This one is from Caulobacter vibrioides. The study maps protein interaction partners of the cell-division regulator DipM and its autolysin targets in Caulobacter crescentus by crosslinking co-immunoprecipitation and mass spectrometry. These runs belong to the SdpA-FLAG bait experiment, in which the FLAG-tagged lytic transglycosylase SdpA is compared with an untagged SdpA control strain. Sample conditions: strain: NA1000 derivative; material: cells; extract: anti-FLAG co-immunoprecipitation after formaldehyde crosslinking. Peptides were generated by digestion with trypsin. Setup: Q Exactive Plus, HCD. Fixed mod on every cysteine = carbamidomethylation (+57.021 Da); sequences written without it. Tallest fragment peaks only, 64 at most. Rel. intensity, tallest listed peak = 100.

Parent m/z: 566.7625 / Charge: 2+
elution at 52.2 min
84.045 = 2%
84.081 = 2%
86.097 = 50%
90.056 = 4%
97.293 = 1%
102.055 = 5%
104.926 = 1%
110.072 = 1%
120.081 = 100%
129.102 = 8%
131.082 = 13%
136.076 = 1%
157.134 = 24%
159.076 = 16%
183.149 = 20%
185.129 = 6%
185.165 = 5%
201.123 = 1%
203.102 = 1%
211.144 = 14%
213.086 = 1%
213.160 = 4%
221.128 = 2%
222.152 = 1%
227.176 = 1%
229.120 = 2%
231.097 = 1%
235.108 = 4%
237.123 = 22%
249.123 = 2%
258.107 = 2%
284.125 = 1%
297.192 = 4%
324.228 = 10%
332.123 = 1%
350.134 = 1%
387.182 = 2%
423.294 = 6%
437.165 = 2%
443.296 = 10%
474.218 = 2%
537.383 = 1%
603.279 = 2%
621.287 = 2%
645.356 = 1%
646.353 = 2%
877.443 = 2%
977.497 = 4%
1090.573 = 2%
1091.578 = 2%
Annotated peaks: 90.06 (y1 +A) | 237.12 (y2 +F) | 159.08 (b2 +SA) | 474.22 (b5 +LDS) | 621.29 (b6 +F) | 603.28 (b6-H2O) | 131.08 (a2) | 157.13 (int AL-CO) | 185.13 (int AL) | 201.12 (int LD-CO) | 221.13 (int TF-CO) | 229.12 (int LD) | 235.11 (int SF) | 249.12 (int TF) | 332.12 (int DSF-H2O) | 350.13 (int DSF) | 437.17 (int DSFS) | 86.10 (immonium L/I) | 120.08 (immonium F)
Peptide call: SALDSFSSTFA
Posterior probability: 0.99
Modified residues: none
Elemental formula: C50H73N11O19
Theoretical neutral mass: 1131.5084 Da
Mass error: +1.8 ppm
Bonds covered: 5 of 10
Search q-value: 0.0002
Protein: ATP synthase subunit alpha (atpA, B8H5I2)
Protein positions: 500-510
Precursor neutral mass: 1131.510 Da
Order taken from the database: S1-A2, L3-S5, S7-T9